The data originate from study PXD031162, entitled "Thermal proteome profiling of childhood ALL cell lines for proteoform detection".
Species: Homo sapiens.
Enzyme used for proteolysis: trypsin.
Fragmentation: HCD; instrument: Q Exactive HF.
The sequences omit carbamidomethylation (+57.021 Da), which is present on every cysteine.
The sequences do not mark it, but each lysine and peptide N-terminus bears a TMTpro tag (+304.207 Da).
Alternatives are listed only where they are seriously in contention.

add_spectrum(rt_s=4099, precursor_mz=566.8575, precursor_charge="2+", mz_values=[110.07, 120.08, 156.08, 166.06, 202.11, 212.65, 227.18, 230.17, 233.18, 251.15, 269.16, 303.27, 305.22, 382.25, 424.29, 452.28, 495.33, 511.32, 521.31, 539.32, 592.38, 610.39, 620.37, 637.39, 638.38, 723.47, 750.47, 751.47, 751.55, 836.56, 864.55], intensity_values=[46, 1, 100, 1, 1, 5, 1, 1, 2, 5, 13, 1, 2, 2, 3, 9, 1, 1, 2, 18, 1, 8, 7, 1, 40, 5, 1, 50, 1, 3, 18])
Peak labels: {"156.08": "y1", "751.47": "b4", "110.07": "imm. H", "638.38": "b3", "864.55": "b5", "539.32": "b2", "269.16": "y2", "452.28": "b1", "610.39": "a3", "620.37": "b3-H2O", "723.47": "a4", "251.15": "y2-H2O", "836.56": "a5", "424.29": "a1", "521.31": "b2-H2O", "305.22": "whole tag", "382.25": "y3", "120.08": "imm. F", "495.33": "y4", "511.32": "a2", "227.18": "int(LL)"}
Putative peptide: FSVLLLH
Conf.: 99%
Alternative assignments: none in contention
Modified residues: only the fixed ones
Formula: C49[13C]7H90N10[15N]2O12
Calculated mass: 1131.6977 Da
Error: +2.4 ppm
Backbone bonds with an ion: 6 of 6
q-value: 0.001
From protein: Putative protein-lysine deacylase ABHD14B (ABHD14B, Q96IU4)
Residues: 33-39
Observed mass: 1131.700 Da
Cleavage: one end was not made by the enzyme
Order taken from the database: none